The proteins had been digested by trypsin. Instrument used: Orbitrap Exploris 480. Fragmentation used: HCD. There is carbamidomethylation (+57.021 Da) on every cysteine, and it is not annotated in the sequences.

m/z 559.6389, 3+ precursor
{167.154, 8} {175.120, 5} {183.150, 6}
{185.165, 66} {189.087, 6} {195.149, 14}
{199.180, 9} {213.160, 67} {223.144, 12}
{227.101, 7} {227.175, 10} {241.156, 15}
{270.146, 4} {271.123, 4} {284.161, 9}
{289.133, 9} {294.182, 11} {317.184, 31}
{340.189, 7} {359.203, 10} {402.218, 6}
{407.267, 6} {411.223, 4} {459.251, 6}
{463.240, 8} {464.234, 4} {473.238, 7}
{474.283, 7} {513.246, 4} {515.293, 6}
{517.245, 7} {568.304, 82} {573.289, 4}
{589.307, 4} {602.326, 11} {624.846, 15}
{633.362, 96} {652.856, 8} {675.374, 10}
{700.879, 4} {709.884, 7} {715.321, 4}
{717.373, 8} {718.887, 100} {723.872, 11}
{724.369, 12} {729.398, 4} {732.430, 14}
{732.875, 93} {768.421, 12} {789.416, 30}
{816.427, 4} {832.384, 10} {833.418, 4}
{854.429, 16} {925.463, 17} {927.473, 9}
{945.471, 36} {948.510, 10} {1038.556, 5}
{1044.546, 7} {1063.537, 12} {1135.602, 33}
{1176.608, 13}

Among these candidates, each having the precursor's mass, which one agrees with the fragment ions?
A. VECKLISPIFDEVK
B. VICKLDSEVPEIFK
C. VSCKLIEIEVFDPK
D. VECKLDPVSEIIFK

B.

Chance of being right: 0.99
Annotated peaks: 185.17: a2, 195.15: b2-H2O, 213.16: b2, 227.10: int. PE, 289.13: int. CK, 294.18: y2, 317.18: y5++, 340.19: int. PEI, 402.22: int. ICK, 407.27: y3, 464.23: b8-H2O++, 473.24: b8++, 517.25: int. CKLD, 633.36: y5, 652.86: y11++, 723.87: y12-H2O++, 724.37: y12-NH3++, 729.40: b6, 732.43: y6, 732.88: y12++, 789.42: y13++, 816.43: b7, 927.47: b8-H2O, 945.47: b8, 948.51: y8, 1044.55: b9, 1063.54: y9, 1176.61: y10